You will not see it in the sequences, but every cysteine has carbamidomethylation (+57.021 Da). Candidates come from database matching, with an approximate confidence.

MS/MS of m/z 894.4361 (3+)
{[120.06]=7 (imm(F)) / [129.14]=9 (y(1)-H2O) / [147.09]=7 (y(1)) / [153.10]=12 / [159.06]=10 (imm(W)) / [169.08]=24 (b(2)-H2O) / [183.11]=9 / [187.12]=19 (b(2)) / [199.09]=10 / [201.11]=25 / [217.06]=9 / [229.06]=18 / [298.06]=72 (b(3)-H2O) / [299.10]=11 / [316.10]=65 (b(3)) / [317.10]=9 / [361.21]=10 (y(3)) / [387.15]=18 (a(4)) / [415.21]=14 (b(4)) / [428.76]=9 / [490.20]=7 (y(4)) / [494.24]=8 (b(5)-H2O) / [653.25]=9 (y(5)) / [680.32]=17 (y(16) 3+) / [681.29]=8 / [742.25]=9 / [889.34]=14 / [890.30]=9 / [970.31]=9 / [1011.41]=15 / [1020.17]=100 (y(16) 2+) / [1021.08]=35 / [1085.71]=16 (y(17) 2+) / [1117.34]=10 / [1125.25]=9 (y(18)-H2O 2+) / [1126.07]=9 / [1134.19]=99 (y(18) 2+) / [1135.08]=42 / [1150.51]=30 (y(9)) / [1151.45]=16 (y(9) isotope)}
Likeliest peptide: VSEVPMPTYNEHFPWTLYETLK, probable
PTMs: none | Precursor mass error: -0.7 ppm | Share of listed intensity explained: 68% | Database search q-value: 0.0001 | Protein: DREF transcription factor (Dref, O96083) | Location: 422-443

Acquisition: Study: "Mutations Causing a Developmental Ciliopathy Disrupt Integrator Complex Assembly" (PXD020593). Species in the dataset: Drosophila melanogaster and Homo sapiens. Recorded for this sample: strain: S2. Proteins were cut into peptides with trypsin. Measured on Orbitrap Fusion. Fragment m/z values are accurate only to about 0.5.